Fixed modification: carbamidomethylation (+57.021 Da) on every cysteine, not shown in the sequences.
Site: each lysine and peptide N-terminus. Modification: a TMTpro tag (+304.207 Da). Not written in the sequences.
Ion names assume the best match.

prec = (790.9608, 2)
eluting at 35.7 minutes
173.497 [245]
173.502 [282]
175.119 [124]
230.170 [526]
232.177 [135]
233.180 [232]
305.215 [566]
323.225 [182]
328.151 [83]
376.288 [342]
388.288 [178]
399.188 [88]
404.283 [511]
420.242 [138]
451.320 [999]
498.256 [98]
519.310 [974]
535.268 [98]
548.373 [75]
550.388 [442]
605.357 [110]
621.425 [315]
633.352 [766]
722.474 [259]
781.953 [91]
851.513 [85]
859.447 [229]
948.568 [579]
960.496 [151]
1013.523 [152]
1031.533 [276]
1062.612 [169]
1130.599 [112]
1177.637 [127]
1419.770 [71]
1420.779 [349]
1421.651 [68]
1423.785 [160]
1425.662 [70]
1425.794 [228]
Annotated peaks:
451.320	y1
550.388	y2
621.425	y3
722.474	y4
851.513	y5
948.568	y6
1062.612	y7
1177.637	y8
404.283	b1
519.310	b2
633.352	b3
859.447	b5
960.496	b6
1031.533	b7
1130.599	b8
1013.523	b7-H2O
376.288	a1
605.357	a3
781.953	prec-H2O++
328.151	int(PET)
399.188	int(PETA)
498.256	int(PETAV)
305.215	whole tag
Candidate peptides:
  VDNPETAVK - 0.99
Mods: only the fixed ones | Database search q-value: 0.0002 | Stretches of unproven order: none

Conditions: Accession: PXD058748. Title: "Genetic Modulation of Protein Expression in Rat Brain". Organism(s): Rattus norvegicus. The sample: material: whole brain. Digested with trypsin. Data were collected with HCD fragmentation on Orbitrap Fusion.